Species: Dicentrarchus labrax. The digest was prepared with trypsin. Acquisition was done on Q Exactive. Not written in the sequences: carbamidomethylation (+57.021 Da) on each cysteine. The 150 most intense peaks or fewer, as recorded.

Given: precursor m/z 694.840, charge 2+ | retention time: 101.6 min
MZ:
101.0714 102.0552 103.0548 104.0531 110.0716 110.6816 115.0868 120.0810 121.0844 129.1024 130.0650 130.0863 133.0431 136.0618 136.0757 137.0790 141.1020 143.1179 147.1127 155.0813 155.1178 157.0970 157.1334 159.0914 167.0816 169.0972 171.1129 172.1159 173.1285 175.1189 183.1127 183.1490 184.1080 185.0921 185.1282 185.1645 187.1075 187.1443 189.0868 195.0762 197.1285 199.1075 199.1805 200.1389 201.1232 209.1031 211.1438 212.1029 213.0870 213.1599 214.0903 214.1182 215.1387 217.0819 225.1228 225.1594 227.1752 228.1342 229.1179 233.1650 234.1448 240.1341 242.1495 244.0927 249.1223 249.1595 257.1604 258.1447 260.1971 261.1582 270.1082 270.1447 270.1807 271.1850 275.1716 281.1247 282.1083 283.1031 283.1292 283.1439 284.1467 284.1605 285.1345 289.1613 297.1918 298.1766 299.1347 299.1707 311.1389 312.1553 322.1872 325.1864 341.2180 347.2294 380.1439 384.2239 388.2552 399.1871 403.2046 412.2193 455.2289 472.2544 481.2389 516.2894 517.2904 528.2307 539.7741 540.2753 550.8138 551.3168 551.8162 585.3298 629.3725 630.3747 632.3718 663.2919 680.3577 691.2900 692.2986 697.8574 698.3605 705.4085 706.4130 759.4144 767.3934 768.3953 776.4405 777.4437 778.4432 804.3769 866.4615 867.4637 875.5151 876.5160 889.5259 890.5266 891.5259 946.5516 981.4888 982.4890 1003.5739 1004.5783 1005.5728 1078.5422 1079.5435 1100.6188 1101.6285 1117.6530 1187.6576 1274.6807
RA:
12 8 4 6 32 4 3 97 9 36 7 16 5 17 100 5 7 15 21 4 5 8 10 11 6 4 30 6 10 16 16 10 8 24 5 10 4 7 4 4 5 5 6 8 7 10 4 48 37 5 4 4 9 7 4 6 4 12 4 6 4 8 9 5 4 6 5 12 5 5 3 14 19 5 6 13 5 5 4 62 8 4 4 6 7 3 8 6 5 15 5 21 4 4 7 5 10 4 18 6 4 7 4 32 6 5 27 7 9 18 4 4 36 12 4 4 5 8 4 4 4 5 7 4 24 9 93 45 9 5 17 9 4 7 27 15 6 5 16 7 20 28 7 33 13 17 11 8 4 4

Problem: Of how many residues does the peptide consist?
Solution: Its length is 11 residues.

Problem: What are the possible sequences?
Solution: FYPDVSEYLQK, 99%

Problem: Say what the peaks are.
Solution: 101.0714 (Imm-Q); 102.0552 (Imm-E); 120.0810 (Imm-F); 121.0844 (Imm-F isotope); 129.1024 (y1-H2O); 130.0863 (y1-NH3); 136.0757 (Imm-Y); 137.0790 (Imm-Y isotope); 147.1127 (y1); 257.1604 (y2-H2O); 258.1447 (y2-NH3); 275.1716 (y2); 283.1439 (a2); 284.1467 (a2 isotope); 311.1389 (b2); 312.1553 (internal PDV); 380.1439 (internal SEY); 388.2552 (y3); 399.1871 (internal PDVS); 528.2307 (internal PDVSE); 539.7741 (y9++); 540.2753 (y9++ isotope); 551.3168 (y4); 680.3577 (y5); 691.2900 (internal PDVSEY); 692.2986 (internal PDVSEY isotope); 767.3934 (y6); 768.3953 (y6 isotope); 866.4615 (y7); 867.4637 (y7 isotope); 981.4888 (y8); 982.4890 (y8 isotope); 1078.5422 (y9); 1079.5435 (y9 isotope)

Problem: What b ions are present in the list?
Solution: b2.